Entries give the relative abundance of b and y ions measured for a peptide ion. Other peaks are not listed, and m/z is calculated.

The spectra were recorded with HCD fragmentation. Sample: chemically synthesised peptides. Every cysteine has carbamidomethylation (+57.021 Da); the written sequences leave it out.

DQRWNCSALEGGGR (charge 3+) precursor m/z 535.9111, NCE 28
• "175.119","80" = y1
• "232.140","20" = y2
• "244.093","30" = b2
• "289.162","80" = y3
• "294.659","100" = y6 2+
• "346.183","739" = y4
• "350.662","60" = b5 2+
• "400.194","40" = b3
• "430.677","120" = b6 2+
• "453.709","20" = y9 2+
• "474.193","40" = b7 2+
• "475.226","999" = y5
• "509.712","130" = b8 2+
• "566.254","40" = b9 2+
• "586.273","50" = b4
• "588.310","729" = y6
• "659.347","360" = y7
• "681.820","110" = y12 2+
• "700.316","160" = b5
• "746.379","220" = y8
• "860.347","50" = b6
• "906.410","50" = y9
• "947.379","60" = b7
• "1018.416","370" = b8
• "1020.453","30" = y10
• "1131.500","40" = b9

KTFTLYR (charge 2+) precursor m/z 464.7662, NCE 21
• "175.119","50" = y1
• "230.150","130" = b2
• "338.182","40" = y2
• "350.195","20" = y5 2+
• "377.218","20" = b3
• "400.719","20" = y6 2+
• "451.266","60" = y3
• "478.266","10" = b4
• "552.314","150" = y4
• "591.350","20" = b5
• "699.382","539" = y5
• "754.413","30" = b6
• "800.430","999" = y6

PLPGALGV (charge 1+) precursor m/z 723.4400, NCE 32
• "175.108","20" = y2
• "211.144","70" = b2
• "288.192","30" = y3
• "359.229","20" = y4
• "365.218","30" = b4
• "416.250","10" = y5
• "436.255","150" = b5
• "513.303","999" = y6
• "549.340","90" = b6
• "606.361","20" = b7
• "626.387","50" = y7

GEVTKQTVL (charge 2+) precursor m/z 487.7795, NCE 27
• "132.102","749" = y1
• "187.071","699" = b2
• "231.170","140" = y2
• "258.145","40" = b5 2+
• "286.140","180" = b3
• "322.174","30" = b6 2+
• "372.698","190" = b7 2+
• "387.187","150" = b4
• "394.747","70" = y7 2+
• "422.232","50" = b8 2+
• "460.277","50" = y4
• "515.282","70" = b5
• "588.372","200" = y5
• "643.341","200" = b6
• "689.419","490" = y6
• "744.389","999" = b7
• "788.488","330" = y7
• "843.457","539" = b8

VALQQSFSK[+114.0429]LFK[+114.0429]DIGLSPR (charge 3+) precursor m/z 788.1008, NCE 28
• "171.113","629" = b2
• "175.119","290" = y1
• "272.172","240" = y2
• "284.197","280" = b3
• "359.204","559" = y3
• "412.255","310" = b4
• "472.288","210" = y4
• "500.283","290" = y8 2+
• "529.309","979" = y5
• "540.314","280" = b5
• "573.817","380" = y9 2+
• "642.393","390" = y6
• "751.428","300" = y11 2+
• "757.420","769" = y7
• "794.944","390" = y12 2+
• "861.446","360" = b8
• "868.478","500" = y13 2+
• "911.994","999" = y14 2+
• "917.497","230" = b14 2+
• "976.023","689" = y15 2+
• "999.558","380" = y8
• "1040.053","420" = y16 2+
• "1096.595","480" = y17 2+
• "1146.627","250" = y9

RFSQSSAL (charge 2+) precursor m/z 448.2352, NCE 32
• "132.102","999" = y1
• "203.139","440" = y2
• "260.137","120" = b4 2+
• "290.171","20" = y3
• "303.653","30" = b5 2+
• "304.177","150" = b2
• "391.209","240" = b3
• "519.267","430" = b4
• "606.299","300" = b5
• "693.331","909" = b6
• "764.369","939" = b7

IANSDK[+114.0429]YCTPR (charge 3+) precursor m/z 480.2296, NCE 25
• "175.119","30" = y1
• "185.128","310" = b2
• "267.129","30" = y4 2+
• "272.172","220" = y2
• "299.171","40" = b3
• "348.660","40" = y5 2+
• "372.188","10" = b6 2+
• "373.219","270" = y3
• "386.203","10" = b4
• "469.729","100" = y6 2+
• "501.230","40" = b5
• "527.243","80" = y7 2+
• "533.250","490" = y4
• "533.735","10" = b8 2+
• "570.759","390" = y8 2+
• "627.780","759" = y9 2+
• "663.299","999" = y10 2+
• "696.313","390" = y5
• "743.368","40" = b6
• "906.432","20" = b7
• "938.451","70" = y6
• "1053.478","70" = y7
• "1140.510","40" = y8

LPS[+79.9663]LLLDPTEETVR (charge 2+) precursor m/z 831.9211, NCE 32
• "175.119","40" = y1
• "211.144","60" = b2
• "375.235","30" = y3
• "378.142","70" = b3
• "416.214","30" = y7 2+
• "491.227","80" = b4
• "504.278","40" = y4
• "604.311","80" = b5
• "633.320","20" = y5
• "717.395","20" = b6
• "775.379","50" = y13 2+
• "831.421","999" = y7
• "832.422","410" = b7
• "946.448","410" = y8
• "1059.532","390" = y9
• "1172.616","170" = y10
• "1285.700","50" = y11
• "1452.698","20" = y12

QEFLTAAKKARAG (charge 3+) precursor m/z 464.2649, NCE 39
• "147.076","20" = y2
• "251.658","20" = y5 2+
• "258.108","50" = b2
• "303.178","60" = y3
• "315.706","160" = y6 2+
• "351.224","240" = y7 2+
• "374.215","490" = y4
• "386.743","290" = y8 2+
• "405.177","10" = b3
• "437.267","519" = y9 2+
• "493.809","220" = y10 2+
• "502.310","999" = y5
• "567.343","50" = y11 2+
• "630.405","420" = y6
• "701.442","370" = y7
• "772.479","260" = y8
• "873.526","250" = y9
• "986.611","20" = y10

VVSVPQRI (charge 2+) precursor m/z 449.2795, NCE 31
• "132.102","30" = y1
• "199.144","190" = b2
• "257.161","50" = y4 2+
• "286.176","80" = b3
• "288.203","20" = y2
• "416.262","10" = y3
• "513.314","539" = y4
• "610.356","30" = b6
• "612.383","80" = y5
• "699.415","999" = y6
• "798.483","80" = y7

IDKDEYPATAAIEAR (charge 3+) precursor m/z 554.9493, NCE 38
• "175.119","390" = y1
• "244.645","50" = y4 2+
• "246.156","859" = y2
• "357.213","60" = b3
• "375.199","480" = y3
• "382.677","20" = b6 2+
• "431.203","40" = b7 2+
• "450.251","20" = y9 2+
• "472.240","120" = b4
• "488.283","589" = y4
• "517.245","10" = b9 2+
• "559.320","999" = y5
• "601.283","110" = b5
• "630.357","649" = y6
• "731.405","639" = y7
• "764.346","300" = b6
• "802.442","220" = y8
• "899.495","110" = y9
• "932.436","50" = b8

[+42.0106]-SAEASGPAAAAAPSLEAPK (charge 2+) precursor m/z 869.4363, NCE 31
• "147.113","140" = y1
• "201.087","450" = b2
• "244.166","509" = y2
• "315.203","390" = y3
• "330.130","999" = b3
• "401.167","729" = b4
• "444.245","70" = y4
• "488.199","150" = b5
• "545.220","90" = b6
• "642.273","100" = b7
• "713.310","150" = b8
• "741.414","979" = y7
• "784.347","120" = b9
• "812.451","899" = y8
• "855.384","80" = b10
• "883.488","709" = y9
• "954.525","719" = y10
• "1025.563","330" = y11
• "1193.652","619" = y13
• "1250.674","430" = y14
• "1337.706","210" = y15

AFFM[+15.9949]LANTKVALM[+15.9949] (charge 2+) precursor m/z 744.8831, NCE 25
• "166.053","999" = y1
• "219.113","190" = b2
• "279.137","609" = y2
• "350.174","230" = y3
• "366.181","310" = b3
• "449.243","100" = y4
• "513.217","380" = b4
• "520.765","20" = b9 2+
• "562.296","230" = y10 2+
• "570.299","60" = b10 2+
• "577.338","170" = y5
• "605.818","130" = b11 2+
• "626.301","320" = b5
• "635.830","529" = y11 2+
• "662.360","70" = b12 2+
• "678.385","210" = y6
• "697.338","220" = b6
• "709.365","30" = y12 2+
• "792.428","519" = y7
• "811.381","60" = b7
• "863.466","789" = y8
• "912.428","170" = b8
• "976.550","500" = y9
• "1040.523","60" = b9
• "1123.585","190" = y10
• "1139.592","220" = b10
• "1210.629","350" = b11
• "1270.653","70" = y11
• "1323.713","250" = b12

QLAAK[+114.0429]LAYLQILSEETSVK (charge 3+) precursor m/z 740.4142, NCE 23
• "147.113","60" = y1
• "242.150","150" = b2
• "246.181","20" = y2
• "313.187","30" = b3
• "333.213","50" = y3
• "384.224","30" = b4
• "390.193","60" = y7 2+
• "434.261","40" = y4
• "446.735","20" = y8 2+
• "487.277","20" = b8 2+
• "503.277","110" = y9 2+
• "543.819","70" = b9 2+
• "563.304","50" = y5
• "567.306","60" = y10 2+
• "607.848","150" = b10 2+
• "623.848","50" = y11 2+
• "664.390","160" = b11 2+
• "692.346","140" = y6
• "705.380","60" = y12 2+
• "720.932","50" = b12 2+
• "739.446","30" = b6
• "740.898","999" = y13 2+
• "779.378","509" = y7
• "892.462","579" = y8
• "918.509","60" = y15 2+
• "954.028","60" = y16 2+
• "973.547","70" = b8
• "989.546","200" = y17 2+
• "1005.546","340" = y9
• "1086.631","50" = b9
• "1133.605","170" = y10
• "1246.689","50" = y11